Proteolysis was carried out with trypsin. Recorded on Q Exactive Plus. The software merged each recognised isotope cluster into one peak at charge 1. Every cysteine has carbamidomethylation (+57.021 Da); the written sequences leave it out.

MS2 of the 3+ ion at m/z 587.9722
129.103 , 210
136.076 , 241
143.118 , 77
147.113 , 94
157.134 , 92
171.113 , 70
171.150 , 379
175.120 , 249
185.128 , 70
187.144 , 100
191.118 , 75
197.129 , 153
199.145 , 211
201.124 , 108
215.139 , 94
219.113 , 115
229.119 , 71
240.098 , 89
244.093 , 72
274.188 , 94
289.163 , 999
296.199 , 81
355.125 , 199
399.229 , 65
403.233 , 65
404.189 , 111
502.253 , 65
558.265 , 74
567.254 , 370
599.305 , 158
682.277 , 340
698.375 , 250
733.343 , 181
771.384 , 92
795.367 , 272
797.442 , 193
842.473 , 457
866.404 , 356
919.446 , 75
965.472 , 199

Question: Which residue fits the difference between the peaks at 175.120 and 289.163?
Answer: Gap: 114.043 | Match: asparagine (N) | Residue mass: 114.043

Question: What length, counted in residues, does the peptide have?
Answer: 16 residues in total.

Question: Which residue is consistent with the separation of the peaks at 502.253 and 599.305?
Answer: That is a gap of 97.052, so it matches proline (P) (residue mass 97.053).

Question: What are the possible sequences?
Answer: VVTDSPVVVALDYN(deam)NR [0.95]

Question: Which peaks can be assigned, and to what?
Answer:
| m/z | ion |
|---|---|
| 136.076 | Imm-Y |
| 143.118 | int(VA-CO) |
| 157.134 | int(AL-CO) |
| 171.113 | int(VA) |
| 171.150 | a2 |
| 175.120 | y1 |
| 185.128 | int(AL) |
| 197.129 | int(PV) |
| 199.145 | b2 |
| 201.124 | int(VT) |
| 229.119 | int(LD) |
| 289.163 | y2 |
| 296.199 | int(PVV) |
| 399.229 | int(VALD) |
| 404.189 | y3 |
| 502.253 | b5 |
| 567.254 | y4 |
| 599.305 | b6 |
| 682.277 | y5 |
| 698.375 | b7 |
| 795.367 | y6 |
| 797.442 | b8 |
| 866.404 | y7 |
| 965.472 | y8 |

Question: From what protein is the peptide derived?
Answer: Orotidine 5'-phosphate decarboxylase (pyrF, A0ABD0BUA1), residues 11 to 26.

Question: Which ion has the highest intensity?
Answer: The peak at m/z 289.163 belongs to y2, i.e. the last 2 residues (NR), charge 1+.

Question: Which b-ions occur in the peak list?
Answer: b2, b5, b6, b7 and b8.